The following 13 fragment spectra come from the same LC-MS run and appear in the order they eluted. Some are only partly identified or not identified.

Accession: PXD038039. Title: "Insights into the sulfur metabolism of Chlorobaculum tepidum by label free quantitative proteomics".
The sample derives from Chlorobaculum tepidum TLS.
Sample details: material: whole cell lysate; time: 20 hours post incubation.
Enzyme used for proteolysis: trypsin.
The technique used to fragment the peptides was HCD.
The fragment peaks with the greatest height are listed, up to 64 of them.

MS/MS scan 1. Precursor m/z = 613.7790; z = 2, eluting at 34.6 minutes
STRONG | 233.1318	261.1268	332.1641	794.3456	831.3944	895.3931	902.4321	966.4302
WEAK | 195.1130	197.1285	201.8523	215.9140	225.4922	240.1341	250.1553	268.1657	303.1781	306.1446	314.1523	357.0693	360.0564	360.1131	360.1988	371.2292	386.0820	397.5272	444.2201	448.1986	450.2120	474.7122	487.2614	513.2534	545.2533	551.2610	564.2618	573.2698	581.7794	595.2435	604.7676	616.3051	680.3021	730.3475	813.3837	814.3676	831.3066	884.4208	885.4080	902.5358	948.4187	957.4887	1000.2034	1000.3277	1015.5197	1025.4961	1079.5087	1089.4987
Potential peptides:
* M(ox)LATNETM(ox)QR (high)
Peak labels: 197.1285 b2-CH4SO, 233.1318 a2, 261.1268 b2, 268.1657 b3-CH4SO, 303.1781 y2, 314.1523 b3-H2O, 332.1641 b3, 448.1986 y7++, 450.2120 y3, 474.7122 y8-H2O++, 487.2614 y4-CH4SO, 551.2610 y4, 581.7794 p-CH4SO++, 604.7676 p-H2O++, 616.3051 y5-CH4SO, 680.3021 y5, 730.3475 y6-CH4SO, 794.3456 y6, 831.3944 y7-CH4SO, 895.3931 y7, 902.4321 y8-CH4SO, 948.4187 y8-H2O, 966.4302 y8, 1015.5197 y9-CH4SO, 1079.5087 y9

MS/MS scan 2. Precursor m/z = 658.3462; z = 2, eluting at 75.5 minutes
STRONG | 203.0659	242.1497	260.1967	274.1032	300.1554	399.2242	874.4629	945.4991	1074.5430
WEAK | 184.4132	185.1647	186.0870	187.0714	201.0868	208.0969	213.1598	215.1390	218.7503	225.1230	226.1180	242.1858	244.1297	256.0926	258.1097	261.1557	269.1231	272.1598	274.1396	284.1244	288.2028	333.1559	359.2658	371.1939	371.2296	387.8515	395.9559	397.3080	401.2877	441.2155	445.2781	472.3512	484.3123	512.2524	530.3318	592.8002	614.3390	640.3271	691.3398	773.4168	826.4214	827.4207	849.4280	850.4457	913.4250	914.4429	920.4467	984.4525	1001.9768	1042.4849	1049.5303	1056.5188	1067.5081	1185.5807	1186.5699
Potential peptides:
* LQEATDQELIR (high)
Peak labels: 225.1230 b2-NH3, 242.1497 b2, 288.2028 y2, 371.1939 b3, 401.2877 y3, 530.3318 y4, 592.8002 y10-H2O++, 773.4168 y6, 874.4629 y7, 945.4991 y8, 1074.5430 y9, 1185.5807 y10-NH3
Probably mixed in: NAFAGESQAFM(ox)K, charge 2, m/z 658.80; its peaks: 186.0870 b2, 333.1559 b3, 441.2155 y3, 512.2524 y4, 984.4525 y9

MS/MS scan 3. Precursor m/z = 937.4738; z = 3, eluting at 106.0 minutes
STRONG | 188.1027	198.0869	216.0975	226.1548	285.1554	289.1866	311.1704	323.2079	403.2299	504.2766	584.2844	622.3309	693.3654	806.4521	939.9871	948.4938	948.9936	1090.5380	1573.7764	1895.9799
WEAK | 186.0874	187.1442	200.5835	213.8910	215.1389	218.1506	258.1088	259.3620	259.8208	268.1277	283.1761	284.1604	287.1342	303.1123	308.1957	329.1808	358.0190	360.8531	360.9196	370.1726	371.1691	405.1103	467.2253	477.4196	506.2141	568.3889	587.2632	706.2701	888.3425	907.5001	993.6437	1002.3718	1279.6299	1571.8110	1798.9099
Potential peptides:
* NTINGLNGMPPKGGNAALTDEQLTNAAK (fairly high)
Peak labels: 186.0874 NA internal, 187.1442 TI-CO internal, 188.1027 a2, 198.0869 b2-H2O, 215.1389 TI internal, 216.0975 b2, 218.1506 y2, 226.1548 PK internal, 258.1088 EQ internal, 283.1761 PKG internal, 285.1554 ING internal, 287.1342 TNA internal, 289.1866 y3, 303.1123 NGM internal, 311.1704 b3-H2O, 323.2079 PPK internal, 329.1808 b3, 403.2299 y4, 504.2766 y5, 939.9871 y19-NH3++, 948.4938 y19++, 948.9936 y19++ iso1, 1090.5380 y10, 1573.7764 y16, 1895.9799 y19

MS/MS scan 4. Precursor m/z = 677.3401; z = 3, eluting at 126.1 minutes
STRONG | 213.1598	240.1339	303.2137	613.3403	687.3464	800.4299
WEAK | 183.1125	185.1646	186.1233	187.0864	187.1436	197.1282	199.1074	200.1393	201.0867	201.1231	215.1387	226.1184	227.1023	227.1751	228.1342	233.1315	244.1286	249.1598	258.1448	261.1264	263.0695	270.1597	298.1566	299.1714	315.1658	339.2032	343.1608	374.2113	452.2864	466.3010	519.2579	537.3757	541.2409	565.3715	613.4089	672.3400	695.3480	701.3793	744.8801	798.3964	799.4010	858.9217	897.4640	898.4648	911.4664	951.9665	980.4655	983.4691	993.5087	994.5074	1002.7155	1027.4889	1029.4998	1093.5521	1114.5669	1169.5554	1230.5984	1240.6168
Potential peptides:
* KWAATDKDWQLPAGWEK (fairly high)
Peak labels: 226.1184 PAG internal, 244.1286 AAT internal, 258.1448 y2-H2O, 298.1566 b2-NH3, 339.2032 QLP internal, 519.2579 y4, 541.2409 PAGWE internal, 672.3400 b11++, 687.3464 y6, 800.4299 y7, 911.4664 y8-NH3, 1114.5669 y9, 1230.5984 b10

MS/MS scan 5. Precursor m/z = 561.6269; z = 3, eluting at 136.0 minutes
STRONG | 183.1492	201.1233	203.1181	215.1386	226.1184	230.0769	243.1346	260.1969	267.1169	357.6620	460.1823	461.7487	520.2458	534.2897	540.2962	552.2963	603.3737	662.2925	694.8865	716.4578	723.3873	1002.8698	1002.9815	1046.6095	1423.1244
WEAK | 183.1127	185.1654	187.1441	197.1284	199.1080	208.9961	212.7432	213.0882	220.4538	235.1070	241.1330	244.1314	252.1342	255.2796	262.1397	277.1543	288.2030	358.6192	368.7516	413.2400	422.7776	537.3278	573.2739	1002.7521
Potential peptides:
* M(ox)FDNLSDKLELTLK (fairly high)
Peak labels: 260.1969 y2, 267.1169 a2, 422.7776 y7++, 460.1823 b4-CH4SO, 540.2962 p-CH4SO+++, 603.3737 y5, 694.8865 y12++, 716.4578 y6, 1046.6095 y9

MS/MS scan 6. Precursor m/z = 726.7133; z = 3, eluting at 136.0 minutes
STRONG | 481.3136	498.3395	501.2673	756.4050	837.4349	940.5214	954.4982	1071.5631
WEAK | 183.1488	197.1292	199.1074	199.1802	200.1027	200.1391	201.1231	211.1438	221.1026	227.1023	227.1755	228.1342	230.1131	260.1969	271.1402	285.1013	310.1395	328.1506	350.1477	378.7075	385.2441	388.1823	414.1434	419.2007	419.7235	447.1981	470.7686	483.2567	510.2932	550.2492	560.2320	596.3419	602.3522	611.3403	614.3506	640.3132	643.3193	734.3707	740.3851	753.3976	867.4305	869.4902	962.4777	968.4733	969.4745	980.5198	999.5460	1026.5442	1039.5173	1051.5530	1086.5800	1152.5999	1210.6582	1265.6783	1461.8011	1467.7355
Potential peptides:
* AAQPPDHPVLLAMPETSYLK (high)
Peak labels: 260.1969 y2, 271.1402 b3, 310.1395 PPD internal, 328.1506 PET internal, 350.1477 PDH internal, 447.1981 PPDH internal, 510.2932 y4, 611.3403 y5, 643.3193 PPDHPV internal, 740.3851 y6, 837.4349 y7, 954.4982 y17++, 968.4733 y8, 969.4745 y8 iso1, 1026.5442 b10, 1039.5173 y9, 1152.5999 y10, 1210.6582 b12, 1265.6783 y11, 1461.8011 y13

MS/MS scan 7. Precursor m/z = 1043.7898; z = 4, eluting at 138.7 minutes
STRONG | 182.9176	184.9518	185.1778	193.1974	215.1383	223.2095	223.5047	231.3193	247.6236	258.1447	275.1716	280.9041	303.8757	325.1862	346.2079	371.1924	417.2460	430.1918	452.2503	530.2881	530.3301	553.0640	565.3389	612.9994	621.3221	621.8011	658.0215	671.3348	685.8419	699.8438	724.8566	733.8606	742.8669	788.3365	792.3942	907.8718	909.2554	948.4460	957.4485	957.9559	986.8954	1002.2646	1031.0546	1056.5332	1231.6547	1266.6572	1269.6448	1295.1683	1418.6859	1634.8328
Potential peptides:
* ELGAVIHQGHQAENVGASDVVVYSSAVRPESNVEILAAQK (fairly high)
Peak labels: 215.1383 a2, 258.1447 y2-NH3, 275.1716 y2, 346.2079 y3, 371.1924 b4, 417.2460 y4, 430.1918 ESNV internal, 452.2503 b5-H2O, 530.3301 y5, 565.3389 b6-H2O, 621.3221 b12++, 685.8419 b13++, 733.8606 b14-H2O++, 742.8669 b14++, 792.3942 b15++, 948.4460 b19-H2O++, 957.4485 b19++, 957.9559 b19++ iso1, 1031.0546 y19++, 1056.5332 b21++, 1266.6572 y24++, 1295.1683 y25++

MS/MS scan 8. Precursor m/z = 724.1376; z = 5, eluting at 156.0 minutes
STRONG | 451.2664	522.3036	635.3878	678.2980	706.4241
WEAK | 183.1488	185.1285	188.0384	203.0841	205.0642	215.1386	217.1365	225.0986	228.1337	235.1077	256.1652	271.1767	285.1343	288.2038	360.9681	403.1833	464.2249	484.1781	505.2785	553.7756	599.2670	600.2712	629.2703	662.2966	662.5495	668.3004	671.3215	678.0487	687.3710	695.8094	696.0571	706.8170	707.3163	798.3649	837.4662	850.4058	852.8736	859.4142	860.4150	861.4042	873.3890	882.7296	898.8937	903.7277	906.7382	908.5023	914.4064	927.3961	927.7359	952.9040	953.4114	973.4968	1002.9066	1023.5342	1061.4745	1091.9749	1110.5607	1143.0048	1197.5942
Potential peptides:
* GM(ox)VSHTGIDFHVDEYAEHAIGHSSDAMAIAYIR (high)
Peak labels: 185.1285 AI internal, 203.0841 AM internal, 205.0642 b2, 225.0986 SH internal, 235.1077 YA internal, 256.1652 AIA internal, 271.1767 y2-NH3, 285.1343 FH internal, 288.2038 y2, 451.2664 y3, 464.2249 b5-CH4SO, 505.2785 y4-NH3, 522.3036 y4, 629.2703 b6, 635.3878 y5, 706.4241 y6, 706.8170 b13++, 707.3163 b13++ iso1, 837.4662 y7, 850.4058 b9-CH4SO, 852.8736 b15++, 903.7277 b25+++, 908.5023 y8, 914.4064 b9, 952.9040 b17++, 953.4114 b17++ iso1, 1023.5342 y9, 1061.4745 b10, 1110.5607 y10, 1197.5942 y11

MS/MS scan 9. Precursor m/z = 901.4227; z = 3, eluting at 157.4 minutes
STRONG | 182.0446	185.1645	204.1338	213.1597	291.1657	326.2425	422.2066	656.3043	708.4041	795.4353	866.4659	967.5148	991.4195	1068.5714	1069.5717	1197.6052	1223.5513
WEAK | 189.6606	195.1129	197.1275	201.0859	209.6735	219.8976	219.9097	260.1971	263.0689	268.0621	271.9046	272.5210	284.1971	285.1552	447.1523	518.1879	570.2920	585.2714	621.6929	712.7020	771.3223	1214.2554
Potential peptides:
* VILMNWSGHGLM(ox)DLQGYDAYMSGK (low)
* VILM(ox)NWSGHGLMDLQGYDAYMSGK (low)
Peak labels for the first candidate: 185.1645 a2, 204.1338 y2, 213.1597 b2, 291.1657 y3, 326.2425 b3, 422.2066 y4, 585.2714 y5, 656.3043 y6, 771.3223 y7, 991.4195 y9

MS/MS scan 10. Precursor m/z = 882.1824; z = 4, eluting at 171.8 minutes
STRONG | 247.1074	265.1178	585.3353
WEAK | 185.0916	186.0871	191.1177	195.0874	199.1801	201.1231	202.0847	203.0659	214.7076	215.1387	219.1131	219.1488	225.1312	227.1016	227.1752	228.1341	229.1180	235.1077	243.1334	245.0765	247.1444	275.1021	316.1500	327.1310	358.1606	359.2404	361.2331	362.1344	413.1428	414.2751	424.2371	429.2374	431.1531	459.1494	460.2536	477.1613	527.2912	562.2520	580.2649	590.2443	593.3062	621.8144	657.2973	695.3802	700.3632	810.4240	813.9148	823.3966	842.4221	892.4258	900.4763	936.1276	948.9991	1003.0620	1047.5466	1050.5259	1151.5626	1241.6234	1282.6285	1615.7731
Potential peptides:
* EYSDIIIEDFTTSDKAATNAVGHFSIDPEALR (fairly high)
Peak labels: 228.1341 AVG internal, 265.1178 a2, 275.1021 b2-H2O, 316.1500 SDI internal, 358.1606 IED internal, 359.2404 y3, 362.1344 b3-H2O, 429.2374 SDII internal, 477.1613 b4-H2O, 585.3353 y5, 590.2443 b5-H2O, 700.3632 y6, 813.9148 y15++, 900.4763 y8, 948.9991 y18++, 1047.5466 y9, 1241.6234 y11

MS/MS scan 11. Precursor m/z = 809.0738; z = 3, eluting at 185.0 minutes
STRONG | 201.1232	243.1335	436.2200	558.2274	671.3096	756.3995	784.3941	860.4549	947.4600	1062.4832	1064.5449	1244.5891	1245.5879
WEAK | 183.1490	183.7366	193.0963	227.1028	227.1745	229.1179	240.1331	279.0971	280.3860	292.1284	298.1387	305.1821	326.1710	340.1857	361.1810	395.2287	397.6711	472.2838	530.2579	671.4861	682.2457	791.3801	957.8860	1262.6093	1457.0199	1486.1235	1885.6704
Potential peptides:
* RNGDDIIYDLSVGFPDLVMGTK (fairly high)
Peak labels: 201.1232 LS internal, 227.1745 II internal, 229.1179 DI internal, 279.0971 YD internal, 305.1821 y3, 326.1710 PDL internal, 436.2200 y4, 558.2274 b5, 671.3096 b6, 756.3995 a7, 784.3941 b7, 860.4549 y8, 947.4600 b8, 1062.4832 b9, 1064.5449 y10, 1244.5891 b11-H2O, 1245.5879 b11-H2O iso1, 1262.6093 b11

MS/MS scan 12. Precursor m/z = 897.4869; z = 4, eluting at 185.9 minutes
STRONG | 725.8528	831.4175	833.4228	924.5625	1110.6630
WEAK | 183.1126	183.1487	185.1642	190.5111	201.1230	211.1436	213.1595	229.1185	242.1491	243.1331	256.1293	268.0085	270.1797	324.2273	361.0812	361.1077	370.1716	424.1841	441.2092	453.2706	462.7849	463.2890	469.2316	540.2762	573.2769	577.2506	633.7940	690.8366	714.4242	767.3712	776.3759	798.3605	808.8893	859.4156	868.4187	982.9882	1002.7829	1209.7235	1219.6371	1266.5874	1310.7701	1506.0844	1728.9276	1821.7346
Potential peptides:
* TM(ox)TTVHEAHEIIATTTPLIEATVSVPLLQLQGR (fairly high)
Peak labels: 183.1126 TV-H2O internal, 183.1487 PL-CO internal, 201.1230 TV internal, 211.1436 PL internal, 242.1491 LQ internal, 243.1331 EI internal, 324.2273 PLI internal, 453.2706 PLIE internal, 462.7849 y8++, 463.2890 y8++ iso1, 577.2506 b10++, 633.7940 b11++, 714.4242 y6, 725.8528 b13++, 767.3712 b14-H2O++, 776.3759 b14++, 868.4187 b16-H2O++, 924.5625 y8, 1110.6630 y10, 1209.7235 y11, 1266.5874 b11, 1310.7701 y12

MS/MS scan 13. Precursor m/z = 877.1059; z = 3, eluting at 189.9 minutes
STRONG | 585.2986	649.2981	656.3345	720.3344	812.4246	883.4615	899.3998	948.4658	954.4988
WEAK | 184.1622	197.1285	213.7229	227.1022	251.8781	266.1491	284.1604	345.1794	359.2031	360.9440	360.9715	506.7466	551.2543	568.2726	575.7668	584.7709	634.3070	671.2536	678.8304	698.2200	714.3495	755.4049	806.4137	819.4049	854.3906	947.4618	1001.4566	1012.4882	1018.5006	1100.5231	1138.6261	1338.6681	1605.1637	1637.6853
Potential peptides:
* GEHNLYNALSSVAAALAAGVAPETM(ox)R (fairly high)
Peak labels: 345.1794 SSVA internal, 359.2031 y3-CH4SO, 506.7466 b9++, 551.2543 b5, 584.7709 b11-H2O++, 585.2986 y5-CH4SO, 634.3070 b12-H2O++, 649.2981 y5, 656.3345 y6-CH4SO, 678.8304 b13++, 714.3495 b14++, 720.3344 y6, 755.4049 y7-CH4SO, 806.4137 b16++, 812.4246 y8-CH4SO, 819.4049 y7, 883.4615 y9-CH4SO, 899.3998 b8, 947.4618 y9, 954.4988 y10-CH4SO, 1012.4882 b9, 1018.5006 y10, 1138.6261 y12-CH4SO